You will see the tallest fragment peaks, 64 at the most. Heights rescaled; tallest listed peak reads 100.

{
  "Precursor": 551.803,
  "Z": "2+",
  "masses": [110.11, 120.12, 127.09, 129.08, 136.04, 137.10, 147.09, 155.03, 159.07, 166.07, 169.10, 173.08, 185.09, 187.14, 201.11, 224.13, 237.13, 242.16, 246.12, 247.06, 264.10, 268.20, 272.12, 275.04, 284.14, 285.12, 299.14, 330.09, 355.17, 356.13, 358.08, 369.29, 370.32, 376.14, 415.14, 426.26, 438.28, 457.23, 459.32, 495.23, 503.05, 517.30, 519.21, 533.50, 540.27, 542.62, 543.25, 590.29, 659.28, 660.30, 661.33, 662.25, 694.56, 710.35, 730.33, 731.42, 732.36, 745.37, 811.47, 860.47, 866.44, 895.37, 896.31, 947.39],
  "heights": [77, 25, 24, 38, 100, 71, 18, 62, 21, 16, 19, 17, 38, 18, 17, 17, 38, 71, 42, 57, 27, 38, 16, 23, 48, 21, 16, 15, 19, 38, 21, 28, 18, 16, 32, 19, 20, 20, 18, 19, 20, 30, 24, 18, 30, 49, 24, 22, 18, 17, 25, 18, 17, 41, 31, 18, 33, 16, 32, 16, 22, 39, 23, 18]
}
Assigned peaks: y1 +K[Label:13C(6)15N(2)] = 155.03 | y2 +S = 242.16 | y3 +I = 355.17 | y4 +A = 426.26 | y5 +N = 540.27 | y7 +GI = 710.35 | y8 +T = 811.47 | y2-18 = 224.13 | b2-17 = 275.04 | b3-17 = 376.14 | b6-18 = 659.28 | b7-18 = 730.33 | a2 = 264.10 | precursor-18^2 = 542.62 | imm(Y) = 136.04 | b7-18 13C = 731.42
Ranking:
- QYTGINAISK[Label:13C(6)15N(2)] | 0.99
Formula: C42[13C]6H79N11[15N]2O16
Precursor neutral mass: 1101.591 Da
Stretches of unproven order: Q1-Y2, G4-I5

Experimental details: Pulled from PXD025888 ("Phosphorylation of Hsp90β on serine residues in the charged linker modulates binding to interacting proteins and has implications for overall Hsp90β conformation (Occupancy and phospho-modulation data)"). The sample analysed here came from Homo sapiens. Measurements were performed with Orbitrap Fusion as the instrument. MS2 resolution: low (0.5 m/z tolerance).